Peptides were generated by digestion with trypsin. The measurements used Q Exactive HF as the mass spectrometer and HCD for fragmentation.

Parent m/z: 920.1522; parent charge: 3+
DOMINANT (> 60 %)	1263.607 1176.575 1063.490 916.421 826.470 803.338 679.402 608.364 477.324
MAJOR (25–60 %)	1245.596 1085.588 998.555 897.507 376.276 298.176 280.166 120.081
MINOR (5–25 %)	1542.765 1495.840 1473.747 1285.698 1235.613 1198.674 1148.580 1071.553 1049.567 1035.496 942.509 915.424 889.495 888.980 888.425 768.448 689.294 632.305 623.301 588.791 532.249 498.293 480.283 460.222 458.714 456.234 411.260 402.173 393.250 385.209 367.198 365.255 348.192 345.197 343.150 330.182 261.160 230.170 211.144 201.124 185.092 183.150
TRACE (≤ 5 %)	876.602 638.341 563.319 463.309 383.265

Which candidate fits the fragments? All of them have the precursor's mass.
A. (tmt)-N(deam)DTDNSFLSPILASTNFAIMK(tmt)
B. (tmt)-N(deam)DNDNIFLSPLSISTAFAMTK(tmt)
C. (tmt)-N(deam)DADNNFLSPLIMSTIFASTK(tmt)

B, which is (tmt)-N(deam)DNDNIFLSPLSISTAFAMTK(tmt). b and y ions that find a matching peak: 3 for A, 20 for B and 4 for C.

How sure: almost certain, 98%
Fragment matches:
376.28,y1
477.32,y2
608.36,y3
679.40,y4
826.47,y5
897.51,y6
998.56,y7
1085.59,y8
1198.67,y9
1285.70,y10
1495.84,y12
345.20,b1
460.22,b2
689.29,b4
803.34,b5
916.42,b6
1063.49,b7
1176.58,b8
1263.61,b9
1473.75,b11
1245.60,b9-H2O
1542.77,b12-H2O
888.43,a6
1035.50,a7
1148.58,a8
1235.61,a9
183.15,int. PL-CO
185.09,int. SP
201.12,int. LS
211.14,int. PL
261.16,int. IF
280.17,int. LSP-H2O
298.18,int. LSP
330.18,int. FLS-H2O
348.19,int. FLS
385.21,int. SPLS
411.26,int. LSPL
498.29,int. PLSIS
120.08,imm(F)
230.17,tag ion